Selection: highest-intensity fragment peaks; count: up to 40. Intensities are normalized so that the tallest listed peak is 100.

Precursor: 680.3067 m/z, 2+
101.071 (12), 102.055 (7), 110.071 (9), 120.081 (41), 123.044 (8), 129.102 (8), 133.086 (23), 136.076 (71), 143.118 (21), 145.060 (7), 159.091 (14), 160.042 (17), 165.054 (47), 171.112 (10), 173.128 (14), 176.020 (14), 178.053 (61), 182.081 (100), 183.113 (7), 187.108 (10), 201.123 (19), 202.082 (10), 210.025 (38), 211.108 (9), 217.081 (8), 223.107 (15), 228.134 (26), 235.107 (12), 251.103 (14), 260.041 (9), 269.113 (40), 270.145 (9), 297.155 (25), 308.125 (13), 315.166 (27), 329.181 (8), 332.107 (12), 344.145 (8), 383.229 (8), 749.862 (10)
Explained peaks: 182.081: y1; 269.113: y2; 228.134: b2; 315.166: b3; 251.103: y2-H2O; 308.125: y3-H2O; 211.108: b2-NH3; 297.155: b3-H2O; 145.060: internal-GS; 173.128: internal-SL-CO; 183.113: internal-SL-H2O; 201.123: internal-SL; 202.082: internal-NS; 217.081: internal-SE; 329.181: internal-SLQ; 332.107: internal-SED; 101.071: Q immonium; 102.055: E immonium; 120.081: F immonium; 136.076: Y immonium
Assignment: INSLQSEDFGSY
Estimated probability: 0.80
Alternatives: none of these, probability 0.20

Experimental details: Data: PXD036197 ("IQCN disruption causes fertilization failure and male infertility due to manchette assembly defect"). Sample species: Mus musculus. Sample conditions: strain: C57BL/6J; material: testis; time: 8 weeks of age; extract: calmodulin immunoprecipitation eluate. Enzymatic digestion was performed using trypsin. The mass spectrometer used for acquisition was Q Exactive HF. Multiply charged fragments may be listed at their singly charged m/z, since the data were charge-deconvoluted.